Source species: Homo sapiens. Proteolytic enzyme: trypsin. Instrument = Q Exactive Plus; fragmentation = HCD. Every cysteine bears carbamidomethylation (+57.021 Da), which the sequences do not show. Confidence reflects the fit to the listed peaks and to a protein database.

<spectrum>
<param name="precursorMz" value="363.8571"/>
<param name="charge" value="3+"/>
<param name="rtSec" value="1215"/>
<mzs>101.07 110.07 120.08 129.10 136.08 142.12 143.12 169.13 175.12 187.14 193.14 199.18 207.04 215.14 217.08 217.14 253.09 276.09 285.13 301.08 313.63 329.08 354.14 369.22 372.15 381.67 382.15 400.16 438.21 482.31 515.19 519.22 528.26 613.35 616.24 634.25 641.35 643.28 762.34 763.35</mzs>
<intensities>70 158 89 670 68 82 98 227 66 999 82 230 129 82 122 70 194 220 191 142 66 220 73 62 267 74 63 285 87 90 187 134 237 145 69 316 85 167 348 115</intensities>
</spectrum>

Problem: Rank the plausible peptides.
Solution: TLLKDFHDT
Chance of being right: 99%

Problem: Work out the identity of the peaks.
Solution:
- 187.14: a2
- 762.34: y6
- 634.25: y5
- 400.16: int DFH
- 372.15: y3
- 528.26: int KDFH
- 515.19: int DFHD
- 110.07: imm H
- 519.22: y4
- 217.08: y2-H2O
- 120.08: imm F
- 438.21: y7++
- 215.14: b2
- 381.67: y6++
- 354.14: y3-H2O
- 616.24: y5-H2O